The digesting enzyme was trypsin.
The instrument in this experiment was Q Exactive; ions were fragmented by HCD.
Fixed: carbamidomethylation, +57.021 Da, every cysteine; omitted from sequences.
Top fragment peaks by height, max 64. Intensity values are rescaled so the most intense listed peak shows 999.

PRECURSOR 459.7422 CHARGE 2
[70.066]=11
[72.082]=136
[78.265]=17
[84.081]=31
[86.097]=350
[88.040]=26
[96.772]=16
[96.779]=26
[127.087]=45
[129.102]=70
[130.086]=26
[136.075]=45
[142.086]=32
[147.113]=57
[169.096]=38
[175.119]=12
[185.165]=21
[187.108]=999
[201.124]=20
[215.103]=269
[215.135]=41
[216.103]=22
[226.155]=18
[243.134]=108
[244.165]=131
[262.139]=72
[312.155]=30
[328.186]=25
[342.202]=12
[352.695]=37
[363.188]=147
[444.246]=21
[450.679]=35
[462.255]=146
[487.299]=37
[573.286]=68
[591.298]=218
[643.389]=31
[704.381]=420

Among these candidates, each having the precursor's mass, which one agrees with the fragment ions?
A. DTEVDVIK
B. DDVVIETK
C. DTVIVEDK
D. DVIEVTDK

Pick D, DVIEVTDK. Count of matched b and y ions: 1 for A, 1 for B, 2 for C and 9 for D.

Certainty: 99%
Peak labels: 147.113 [y1]; 262.139 [y2]; 363.188 [y3]; 462.255 [y4]; 591.298 [y5]; 704.381 [y6]; 352.695 [y6^2+]; 215.103 [b2]; 328.186 [b3]; 129.102 [y1-H2O]; 130.086 [y1-NH3]; 444.246 [y4-H2O]; 573.286 [y5-H2O]; 88.040 [a1]; 187.108 [a2]; 201.124 [VT internal]; 243.134 [IE internal]; 342.202 [VIE internal]; 72.082 [imm. V]; 84.081 [imm. K-NH3]; 86.097 [imm. L/I]